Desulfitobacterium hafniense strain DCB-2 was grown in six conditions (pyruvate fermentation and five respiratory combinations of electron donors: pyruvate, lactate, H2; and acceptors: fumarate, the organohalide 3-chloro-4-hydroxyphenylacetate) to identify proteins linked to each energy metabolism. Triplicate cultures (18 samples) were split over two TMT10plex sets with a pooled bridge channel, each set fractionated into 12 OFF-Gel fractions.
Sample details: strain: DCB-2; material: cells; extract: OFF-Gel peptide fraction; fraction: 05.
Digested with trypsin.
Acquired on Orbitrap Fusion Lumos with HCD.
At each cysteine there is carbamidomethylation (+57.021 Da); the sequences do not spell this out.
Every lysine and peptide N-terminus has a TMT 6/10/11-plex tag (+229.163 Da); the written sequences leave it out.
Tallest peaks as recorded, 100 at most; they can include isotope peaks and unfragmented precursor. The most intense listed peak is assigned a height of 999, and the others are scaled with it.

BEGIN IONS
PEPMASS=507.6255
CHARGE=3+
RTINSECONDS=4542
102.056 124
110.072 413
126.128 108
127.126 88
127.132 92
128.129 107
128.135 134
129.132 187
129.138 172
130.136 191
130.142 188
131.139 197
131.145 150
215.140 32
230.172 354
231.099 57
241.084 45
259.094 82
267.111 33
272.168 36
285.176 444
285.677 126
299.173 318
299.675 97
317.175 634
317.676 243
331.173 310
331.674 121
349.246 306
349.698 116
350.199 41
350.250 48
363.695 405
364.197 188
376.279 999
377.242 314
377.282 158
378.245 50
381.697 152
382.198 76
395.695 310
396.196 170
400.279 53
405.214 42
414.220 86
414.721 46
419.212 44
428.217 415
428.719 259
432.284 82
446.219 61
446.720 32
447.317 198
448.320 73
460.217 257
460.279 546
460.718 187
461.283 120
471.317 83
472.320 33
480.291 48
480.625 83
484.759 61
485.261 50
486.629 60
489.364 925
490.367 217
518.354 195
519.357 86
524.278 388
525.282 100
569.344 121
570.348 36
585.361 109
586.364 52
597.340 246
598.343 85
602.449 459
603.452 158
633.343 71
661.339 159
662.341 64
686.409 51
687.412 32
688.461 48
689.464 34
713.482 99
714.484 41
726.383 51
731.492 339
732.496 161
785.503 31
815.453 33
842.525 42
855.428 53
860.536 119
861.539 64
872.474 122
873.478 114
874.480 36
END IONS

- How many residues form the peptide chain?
  8 residues.

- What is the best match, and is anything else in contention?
  FM(+15.99)HEELLK
Certainty: confident, 99%

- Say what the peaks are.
  - 376.28: y1
- 489.36: y2
- 602.45: y3
- 731.49: y4
- 860.54: y5
- 377.24: b1
- 524.28: b2
- 661.34: b3
- 331.17: b3^2
- 395.70: b4^2
- 460.22: b5^2
- 713.48: y4-H2O
- 842.53: y5-H2O
- 460.28: b2-CH4SO
- 597.34: b3-CH4SO
- 726.38: b4-CH4SO
- 855.43: b5-CH4SO
- 349.25: a1
- 633.34: a3
- 231.10: internal EE-CO
- 241.08: internal EE-H2O
- 259.09: internal EE
- 267.11: internal HE
- 485.26: internal EELL
- 102.06: imm E
- 110.07: imm H
- 230.17: whole tag
- 126.13: tag reporter
- 127.13: tag reporter
- 127.13: tag reporter
- 128.13: tag reporter
- 128.14: tag reporter
- 129.13: tag reporter
- 129.14: tag reporter
- 130.14: tag reporter
- 130.14: tag reporter
- 131.14: tag reporter
- 131.15: tag reporter
- 331.67: b3^2 13C
- 350.25: a1 13C
- 377.28: y1 13C
- 378.25: b1 13C
- 396.20: b4^2 13C
- 460.72: b5^2 13C
- 461.28: b2-CH4SO 13C
- 490.37: y2 13C
- 525.28: b2 13C
- 598.34: b3-CH4SO 13C
- 603.45: y3 13C
- 662.34: b3 13C
- 714.48: y4-H2O 13C
- 732.50: y4 13C
- 861.54: y5 13C

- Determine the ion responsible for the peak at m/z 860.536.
  The ion y5 accounts for m/z 860.536: the last 5 residues (EELLK), charge 1+.

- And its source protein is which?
  Glucosamine-6-phosphate deaminase (Dhaf_1549, B8FP74), residues 89 to 96.

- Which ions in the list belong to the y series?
  y1, y2, y3, y4 and y5.